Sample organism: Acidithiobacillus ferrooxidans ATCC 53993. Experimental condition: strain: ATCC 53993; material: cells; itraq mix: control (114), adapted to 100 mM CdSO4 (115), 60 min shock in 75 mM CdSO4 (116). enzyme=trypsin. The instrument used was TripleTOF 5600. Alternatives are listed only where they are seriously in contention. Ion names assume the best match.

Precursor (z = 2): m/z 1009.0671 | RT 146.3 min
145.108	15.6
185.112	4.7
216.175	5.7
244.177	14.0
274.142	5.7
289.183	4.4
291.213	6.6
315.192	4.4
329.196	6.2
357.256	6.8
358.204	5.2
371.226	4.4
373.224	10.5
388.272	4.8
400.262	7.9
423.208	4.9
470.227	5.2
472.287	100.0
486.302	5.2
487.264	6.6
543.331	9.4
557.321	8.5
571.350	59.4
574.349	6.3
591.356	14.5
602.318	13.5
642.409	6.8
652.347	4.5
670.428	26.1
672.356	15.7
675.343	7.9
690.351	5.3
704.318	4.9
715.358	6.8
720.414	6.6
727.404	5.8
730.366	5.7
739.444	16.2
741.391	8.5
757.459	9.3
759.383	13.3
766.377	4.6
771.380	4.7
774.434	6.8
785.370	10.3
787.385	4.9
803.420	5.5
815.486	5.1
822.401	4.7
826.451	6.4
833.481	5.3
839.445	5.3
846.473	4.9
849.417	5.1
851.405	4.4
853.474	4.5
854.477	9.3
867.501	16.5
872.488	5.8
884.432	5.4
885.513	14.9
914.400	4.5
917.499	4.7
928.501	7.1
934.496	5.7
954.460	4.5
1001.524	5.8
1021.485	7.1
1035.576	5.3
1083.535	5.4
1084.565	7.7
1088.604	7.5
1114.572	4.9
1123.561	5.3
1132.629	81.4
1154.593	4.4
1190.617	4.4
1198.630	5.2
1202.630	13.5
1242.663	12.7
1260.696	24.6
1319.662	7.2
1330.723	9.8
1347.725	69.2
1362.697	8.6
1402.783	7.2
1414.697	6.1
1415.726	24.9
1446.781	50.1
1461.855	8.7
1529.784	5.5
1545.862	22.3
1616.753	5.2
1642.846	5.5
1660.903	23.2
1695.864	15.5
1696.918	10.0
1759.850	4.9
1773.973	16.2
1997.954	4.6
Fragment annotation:
- y5, 591.36
- y6 +E, 720.41
- y7 +I, 833.48
- y9 +TT, 1035.58
- y10 +P, 1132.63
- y11 +Q, 1260.70
- y12 +S, 1347.73
- y13 +V, 1446.78
- y14 +V, 1545.86
- y15 +D, 1660.90
- y16 +L, 1773.97
- b1 +(+144.10)-V, 244.18
- b2 +L, 357.26
- b3 +D, 472.29
- b4 +V, 571.35
- b5 +V, 670.43
- b6 +S, 757.46
- b7 +Q, 885.51
- y7-H2O, 815.49
- y8-NH3, 917.50
- y11-H2O, 1242.66
- y12-NH3, 1330.72
- b6-H2O, 739.44
- b7-H2O, 867.50
- whole tag, 145.11
Interpretation: (+144.10)-VLDVVSQPTTIEFVGLR
Reliability: 99%
Modified residues: an iTRAQ 4-plex tag on the N-terminus | Formula: C89[13C]3H153N22[15N]O27 | Theoretical neutral mass: 2016.1377 Da | Precursor error: -9.0 ppm | Intensity explained: 55% | Protein: Heteromeric transposase endonuclease subunit TnsA (DN052_08905, A0A2W1KMN0) | Protein's organism: Acidithiobacillus ferrooxidans | Precursor neutral mass: 2016.120 Da